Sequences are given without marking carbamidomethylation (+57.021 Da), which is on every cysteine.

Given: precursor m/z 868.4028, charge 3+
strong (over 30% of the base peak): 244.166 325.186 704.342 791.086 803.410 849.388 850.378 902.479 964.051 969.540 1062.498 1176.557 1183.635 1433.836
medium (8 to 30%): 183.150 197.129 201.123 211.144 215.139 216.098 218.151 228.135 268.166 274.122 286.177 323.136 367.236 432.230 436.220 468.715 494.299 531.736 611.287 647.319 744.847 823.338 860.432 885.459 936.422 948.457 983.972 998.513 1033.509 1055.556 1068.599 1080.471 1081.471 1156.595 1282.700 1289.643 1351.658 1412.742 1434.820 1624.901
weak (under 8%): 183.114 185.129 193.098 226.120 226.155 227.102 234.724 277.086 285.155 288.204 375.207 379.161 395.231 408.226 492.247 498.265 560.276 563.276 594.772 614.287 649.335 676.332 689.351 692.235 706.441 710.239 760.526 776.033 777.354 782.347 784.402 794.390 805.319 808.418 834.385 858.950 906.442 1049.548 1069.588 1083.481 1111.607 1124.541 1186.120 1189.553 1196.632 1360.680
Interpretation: SQMESM(+15.99)LISGYALNCVVGSQGMPK
Reliability: 50%
Other possibilities: SQM(+15.99)ESMLISGYALNCVVGSQGMPK - 45%
Measured neutral mass: 2602.187 Da
Fragment matches for the first candidate: y2 244.166, y3 375.207, y4 432.230, y5 560.276, y6 647.319, y7 704.342, y8 803.410, y9 902.479, y10 1062.498, y11 1176.557, y12 1289.643, y13 1360.680, y16^2+ 834.385, b2 216.098, b6 710.239, b7 823.338, b8 936.422, b10 1080.471, y2-H2O 226.155, y9-NH3 885.459, b6-H2O 692.235, b7-H2O 805.319, internal-SGYA 379.161, b10 isotope 1081.471

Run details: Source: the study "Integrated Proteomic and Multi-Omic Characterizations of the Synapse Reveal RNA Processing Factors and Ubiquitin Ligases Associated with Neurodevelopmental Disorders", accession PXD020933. The study covers Homo sapiens and Mus musculus. Experimental condition: strain: hiPSC-derived induced neurons; material: induced neurons; time: 3 weeks; extract: postsynaptic density fraction. Peptides were generated by digestion with trypsin. Setup: Q Exactive, HCD.